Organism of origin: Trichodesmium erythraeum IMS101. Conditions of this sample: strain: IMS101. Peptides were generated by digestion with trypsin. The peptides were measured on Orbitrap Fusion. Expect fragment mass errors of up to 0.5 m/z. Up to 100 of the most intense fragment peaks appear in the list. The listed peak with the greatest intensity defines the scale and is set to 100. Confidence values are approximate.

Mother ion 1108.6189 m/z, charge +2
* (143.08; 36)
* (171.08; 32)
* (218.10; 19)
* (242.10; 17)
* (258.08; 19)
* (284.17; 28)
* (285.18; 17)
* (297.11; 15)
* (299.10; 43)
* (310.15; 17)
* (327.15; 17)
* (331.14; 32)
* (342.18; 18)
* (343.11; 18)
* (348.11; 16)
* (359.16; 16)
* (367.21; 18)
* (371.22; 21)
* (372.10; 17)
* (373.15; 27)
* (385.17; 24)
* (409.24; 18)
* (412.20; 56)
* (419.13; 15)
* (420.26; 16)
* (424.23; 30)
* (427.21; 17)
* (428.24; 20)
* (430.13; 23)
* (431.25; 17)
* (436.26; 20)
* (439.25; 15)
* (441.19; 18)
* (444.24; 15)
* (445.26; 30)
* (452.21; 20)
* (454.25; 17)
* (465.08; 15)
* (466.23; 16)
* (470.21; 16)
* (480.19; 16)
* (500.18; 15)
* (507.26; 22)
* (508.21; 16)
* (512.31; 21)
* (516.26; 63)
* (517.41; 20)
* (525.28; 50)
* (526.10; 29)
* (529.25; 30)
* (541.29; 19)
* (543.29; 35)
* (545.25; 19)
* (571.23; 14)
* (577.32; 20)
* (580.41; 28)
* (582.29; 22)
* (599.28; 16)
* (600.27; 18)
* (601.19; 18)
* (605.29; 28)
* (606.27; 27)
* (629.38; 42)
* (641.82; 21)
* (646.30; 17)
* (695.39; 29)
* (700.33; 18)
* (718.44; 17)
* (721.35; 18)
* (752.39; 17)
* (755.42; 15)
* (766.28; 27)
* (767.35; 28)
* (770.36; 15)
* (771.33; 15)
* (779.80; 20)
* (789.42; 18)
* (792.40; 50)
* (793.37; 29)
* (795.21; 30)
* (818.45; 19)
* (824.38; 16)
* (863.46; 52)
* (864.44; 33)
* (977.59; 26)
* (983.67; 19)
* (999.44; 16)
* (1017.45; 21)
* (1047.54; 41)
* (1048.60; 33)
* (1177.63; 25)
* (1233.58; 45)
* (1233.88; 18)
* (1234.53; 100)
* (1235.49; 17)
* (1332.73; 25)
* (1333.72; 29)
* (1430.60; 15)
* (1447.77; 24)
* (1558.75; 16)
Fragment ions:
* 516.26 = y5
* 863.46 = y8
* 792.40 = y7
* 525.28 = b6-H2O
* 1233.58 = y12
* 629.38 = y6
* 1047.54 = y10
* 143.08 = a2
* 543.29 = b6
* 864.44 = y8 isotope
* 1048.60 = y10 isotope
* 171.08 = b2
* 331.14 = y3
* 445.26 = y4
* 793.37 = y7 isotope
* 284.17 = b3
* 1332.73 = y13
* 385.17 = b4
* 517.41 = y5 isotope
* 428.24 = y4-NH3
* 218.10 = y2
* 367.21 = b4-H2O
* 752.39 = b8-H2O
* 454.25 = b5-H2O
* 427.21 = y4-H2O
* 770.36 = b8
* 444.24 = a5
Proposed peptide: AVLTSAVQNVGEAIAYIANLAK [99%]
Formula: C99H166N26O31 | Calculated mass: 2215.2212 Da | Explained intensity: 35% | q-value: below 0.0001 | Organism: Trichodesmium erythraeum | Measured neutral mass: 2215.223 Da | Residues whose order the peaks leave open: A1-V2, S5-A6, V7-Q8, G11-E12, A13-I14, A21-K22